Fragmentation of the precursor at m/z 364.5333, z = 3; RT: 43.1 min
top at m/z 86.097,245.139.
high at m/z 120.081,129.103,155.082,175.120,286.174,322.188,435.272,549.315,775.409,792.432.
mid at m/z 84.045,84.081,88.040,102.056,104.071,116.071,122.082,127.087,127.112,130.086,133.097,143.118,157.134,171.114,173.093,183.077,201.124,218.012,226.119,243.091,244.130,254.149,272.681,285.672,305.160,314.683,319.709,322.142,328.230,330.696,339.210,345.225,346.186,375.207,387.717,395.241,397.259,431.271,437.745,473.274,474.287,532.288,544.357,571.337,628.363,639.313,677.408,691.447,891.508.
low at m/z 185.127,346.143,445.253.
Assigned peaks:
m/z 84.045: Imm-E-H2O
m/z 84.081: Imm-K-NH3
m/z 86.097: Imm-L/I
m/z 88.040: Imm-D
m/z 102.056: a1
m/z 120.081: Imm-F
m/z 143.118: internal-AV-CO
m/z 171.114: internal-AV
m/z 173.093: a2
m/z 175.120: y1
m/z 183.077: b2-H2O
m/z 244.130: internal-DK
m/z 305.160: y2-NH3
m/z 322.188: y2
m/z 330.696: y5-NH3 2+
m/z 339.210: y5 2+
m/z 387.717: y6-H2O 2+
m/z 435.272: y3
m/z 437.745: y7-NH3 2+
m/z 532.288: y4-NH3
m/z 549.315: y4
m/z 639.313: b6-H2O
m/z 677.408: y5
m/z 775.409: y6-NH3
m/z 792.432: y6
m/z 891.508: y7
Likeliest peptide: EAVDKNIFR
How sure: 99%
Runners-up: none found
Modified residues: none
Elemental formula: C48H78N14O15
Calculated monoisotopic mass: 1090.5771 Da
Precursor mass error: +0.9 ppm
Cleavages seen: 7 of 8
Organism: Homo sapiens
Residues the ladder does not order: E1-A2

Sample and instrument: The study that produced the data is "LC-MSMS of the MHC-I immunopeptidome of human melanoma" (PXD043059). This one is from Homo sapiens. Sample details: extract: MHC class I immunoprecipitated peptides. Take into account that no protease digestion was applied to these peptides. MS instrument: orbitrap.